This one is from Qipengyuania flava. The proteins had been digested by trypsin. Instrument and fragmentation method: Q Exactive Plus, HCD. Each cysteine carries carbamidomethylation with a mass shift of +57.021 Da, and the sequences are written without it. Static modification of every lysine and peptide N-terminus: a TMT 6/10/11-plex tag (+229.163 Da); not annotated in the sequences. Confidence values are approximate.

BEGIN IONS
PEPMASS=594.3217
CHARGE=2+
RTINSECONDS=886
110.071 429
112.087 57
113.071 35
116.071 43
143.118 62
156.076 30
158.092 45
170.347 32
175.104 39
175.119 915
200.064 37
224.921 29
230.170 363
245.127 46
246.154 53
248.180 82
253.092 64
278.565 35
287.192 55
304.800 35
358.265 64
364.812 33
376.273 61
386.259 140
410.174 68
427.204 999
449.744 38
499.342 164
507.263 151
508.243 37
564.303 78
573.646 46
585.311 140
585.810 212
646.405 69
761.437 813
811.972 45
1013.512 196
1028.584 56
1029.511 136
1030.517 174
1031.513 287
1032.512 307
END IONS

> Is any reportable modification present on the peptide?
Nope.

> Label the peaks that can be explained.
175.119 y1 +R; 427.204 y3 +HD; 287.192 b1 +G; 386.259 b2 +V; 499.342 b3 +L; 646.405 b4 +F; 761.437 b5 +D; 449.744 b6++ +H; 1013.512 b7 +D; 507.263 b7++; 158.092 y1-NH3; 410.174 y3-NH3; 358.265 a2; 585.311 prec-H2O++; 585.810 prec-NH3++; 253.092 int(DH); 110.071 Imm-H; 112.087 Imm-R-NH3; 230.170 whole tag

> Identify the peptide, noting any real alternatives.
GVLFDHDR (0.99)

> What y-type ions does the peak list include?
y1 and y3.